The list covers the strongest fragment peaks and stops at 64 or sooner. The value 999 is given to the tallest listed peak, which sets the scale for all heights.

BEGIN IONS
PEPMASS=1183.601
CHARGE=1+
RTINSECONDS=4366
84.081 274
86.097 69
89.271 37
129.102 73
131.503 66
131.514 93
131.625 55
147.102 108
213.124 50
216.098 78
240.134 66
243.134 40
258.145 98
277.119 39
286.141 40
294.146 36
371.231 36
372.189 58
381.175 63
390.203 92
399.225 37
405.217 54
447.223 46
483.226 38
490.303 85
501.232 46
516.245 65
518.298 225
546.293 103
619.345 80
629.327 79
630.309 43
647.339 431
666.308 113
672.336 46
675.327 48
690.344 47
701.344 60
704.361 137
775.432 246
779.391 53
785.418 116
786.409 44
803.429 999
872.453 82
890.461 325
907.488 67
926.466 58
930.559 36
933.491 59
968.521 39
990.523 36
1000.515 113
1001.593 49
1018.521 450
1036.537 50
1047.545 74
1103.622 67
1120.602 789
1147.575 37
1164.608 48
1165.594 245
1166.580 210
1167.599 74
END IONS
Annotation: [(294.146, "y2 +QF"), (381.175, "y3 +S"), (666.308, "y6 +EGV"), (779.391, "y7 +I"), (926.466, "y8 +F"), (258.145, "b2 +KE"), (405.217, "b3 +F"), (518.298, "b4 +I"), (647.339, "b5 +E"), (704.361, "b6 +G"), (803.429, "b7 +V"), (890.461, "b8 +S"), (1018.521, "b9 +Q"), (629.327, "b5-H2O"), (630.309, "b5-NH3"), (785.418, "b7-H2O"), (786.409, "b7-NH3"), (872.453, "b8-H2O"), (1000.515, "b9-H2O"), (490.303, "a4"), (619.345, "a5"), (775.432, "a7"), (990.523, "a9"), (1165.594, "prec-H2O"), (1166.580, "prec-NH3"), (216.098, "internal SQ"), (243.134, "internal IE"), (277.119, "internal EF"), (286.141, "internal EGV"), (372.189, "internal GVSQ"), (390.203, "internal EFI"), (399.225, "internal IEGV"), (447.223, "internal FIEG"), (84.081, "imm(K-NH3)"), (86.097, "imm(L/I)")]
Putative peptide: KEFIEGVSQF (prob. 0.99)
Molecular formula: C55H82N12O17; Calculated mass: 1182.5921 Da; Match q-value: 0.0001; From protein: Calcineurin subunit B type 1 (PPP3R1, P63098); Location: 73-82; Organism: Homo sapiens; Residues the ladder does not order: K1-E2

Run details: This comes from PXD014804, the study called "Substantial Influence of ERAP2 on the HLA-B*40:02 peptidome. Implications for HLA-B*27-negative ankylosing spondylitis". Taxon: Homo sapiens. The sample: strain: HMy2.C1R transfected with HLA-B*40:02; material: B lymphoblastoid cells; extract: HLA class I-bound peptides (W6/32 immunoaffinity, acid elution). Protease treatment was omitted before the peptides were measured. Instrument: Q Exactive; fragmentation: HCD.